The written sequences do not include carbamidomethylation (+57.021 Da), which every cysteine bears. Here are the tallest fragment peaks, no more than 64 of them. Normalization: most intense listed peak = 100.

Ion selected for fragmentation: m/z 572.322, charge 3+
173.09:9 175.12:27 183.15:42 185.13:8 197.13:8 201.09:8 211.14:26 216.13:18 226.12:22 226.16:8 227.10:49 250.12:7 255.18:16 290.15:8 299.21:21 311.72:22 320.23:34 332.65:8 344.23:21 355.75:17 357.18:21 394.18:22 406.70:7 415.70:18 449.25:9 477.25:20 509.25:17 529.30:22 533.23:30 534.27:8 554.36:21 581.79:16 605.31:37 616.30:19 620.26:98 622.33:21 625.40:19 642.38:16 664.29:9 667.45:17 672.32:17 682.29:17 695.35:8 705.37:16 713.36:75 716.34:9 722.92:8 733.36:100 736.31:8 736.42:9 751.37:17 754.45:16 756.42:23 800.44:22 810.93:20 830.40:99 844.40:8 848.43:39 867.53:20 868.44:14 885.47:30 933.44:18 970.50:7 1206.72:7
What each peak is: 216.13: b(2), 226.12: y(2)-H2O, 227.10: y(2)-NH3, 344.23: b(3), 394.18: internal-HGAQ, 477.25: internal-PEIH, 509.25: y(5), 534.27: internal-PEIHG, 554.36: b(5), 605.31: y(6)-NH3, 622.33: y(6), 667.45: b(6), 733.36: y(7)-H2O, 736.42: b(14)++, 751.37: y(7), 800.44: b(15)++, 848.43: y(8), 867.53: b(8)
Candidate sequences:
#1 KSKPIIAEPEIHGAQP	high, 99%
Modified residues: none; Calculated mass: 1713.9414 Da; Share of listed intensity explained: 34%; Cleavages seen: 10 of 15; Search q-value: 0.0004; Source protein: TGF-beta-activated kinase 1 and MAP3K7-binding protein 1 (Tab1, Q8CF89); Species: Mus musculus; Neutral mass: 1713.944 Da; Stretches of unproven order: K1-S2, P4-I5, A7-E8, H12-A14

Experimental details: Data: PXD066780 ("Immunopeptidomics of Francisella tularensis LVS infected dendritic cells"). Digestion protocol: none (no protease). Mass spectrometer: Q Exactive.